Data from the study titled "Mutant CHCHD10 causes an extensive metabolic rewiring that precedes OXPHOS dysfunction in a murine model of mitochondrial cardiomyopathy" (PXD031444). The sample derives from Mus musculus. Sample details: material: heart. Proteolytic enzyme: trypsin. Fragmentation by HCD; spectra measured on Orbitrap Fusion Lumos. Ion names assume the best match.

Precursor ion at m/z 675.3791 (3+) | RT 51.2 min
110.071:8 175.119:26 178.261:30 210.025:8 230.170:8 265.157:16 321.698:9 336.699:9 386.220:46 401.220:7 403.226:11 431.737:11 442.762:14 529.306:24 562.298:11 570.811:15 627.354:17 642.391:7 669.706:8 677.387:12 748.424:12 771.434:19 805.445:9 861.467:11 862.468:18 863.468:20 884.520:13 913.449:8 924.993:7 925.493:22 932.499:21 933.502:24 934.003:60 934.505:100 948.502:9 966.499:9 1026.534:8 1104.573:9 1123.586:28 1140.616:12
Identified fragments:
m/z 110.071: immonium H
m/z 175.119: y1+
m/z 265.157: b2++
m/z 321.698: b3++
m/z 336.699: y5++
m/z 386.220: b4++
m/z 401.220: y6++
m/z 442.762: b5++
m/z 529.306: b2+
m/z 562.298: y9-NH3++
m/z 570.811: y9++
m/z 627.354: y10++
m/z 642.391: b3+
m/z 669.706: precursor-NH3+++
m/z 771.434: b4+
m/z 884.520: b5+
m/z 913.449: y7-NH3+
m/z 1026.534: y8-NH3+
m/z 1123.586: y9-NH3+
m/z 1140.616: y9+
Putative peptide: (tmtpro)-SHLELPLEENLNRR
Certainty: 99%
Molecular formula: C81[13C]7H147N25[15N]2O27
Precursor error: +1.0 ppm
Intensity explained: 42%
Bonds covered: 7 of 13
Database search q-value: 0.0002
Species: Mus musculus
Measured neutral mass: 2023.115 Da
Order not shown by the fragments: S1-H2, P6-E8, N10-R13